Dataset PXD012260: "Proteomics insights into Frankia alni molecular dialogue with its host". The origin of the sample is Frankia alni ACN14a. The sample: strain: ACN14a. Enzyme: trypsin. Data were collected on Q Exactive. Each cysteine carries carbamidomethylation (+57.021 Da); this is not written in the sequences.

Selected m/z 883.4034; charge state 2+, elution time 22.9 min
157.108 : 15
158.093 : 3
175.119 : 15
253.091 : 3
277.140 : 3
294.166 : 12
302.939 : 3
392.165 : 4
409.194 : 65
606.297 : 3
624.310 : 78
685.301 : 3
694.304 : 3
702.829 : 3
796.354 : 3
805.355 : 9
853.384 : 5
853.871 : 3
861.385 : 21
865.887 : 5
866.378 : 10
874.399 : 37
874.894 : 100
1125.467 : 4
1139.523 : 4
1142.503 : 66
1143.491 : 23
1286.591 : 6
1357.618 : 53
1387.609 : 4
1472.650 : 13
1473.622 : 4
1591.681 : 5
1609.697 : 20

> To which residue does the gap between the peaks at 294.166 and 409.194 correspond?
The residue matching the gap of 115.028 is aspartate (D), residue mass 115.027.

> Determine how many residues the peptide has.
It contains 18 residues.

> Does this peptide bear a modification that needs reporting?
None to report.

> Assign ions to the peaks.
parent-NH3++ 874.894, y6 624.310, b12 1142.503, b3 409.194, y15 1357.618, parent-H2O++ 874.399, y17 1609.697, y1 175.119, y1-H2O 157.108, y16 1472.650, b2 294.166, y17++ 805.355, y14 1286.591, b17 1591.681, y13 1139.523, b12-NH3 1125.467, b15 1387.609, b3-NH3 392.165, b2-NH3 277.140, y8 796.354, b15++ 694.304, y1-NH3 158.093, b15-H2O++ 685.301, y6-H2O 606.297

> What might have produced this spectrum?
RHDAFGAGGTGDTSGFGR, probability 99%

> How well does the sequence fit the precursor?
By calculation the m/z is 883.4037, which means an error of -0.3 ppm.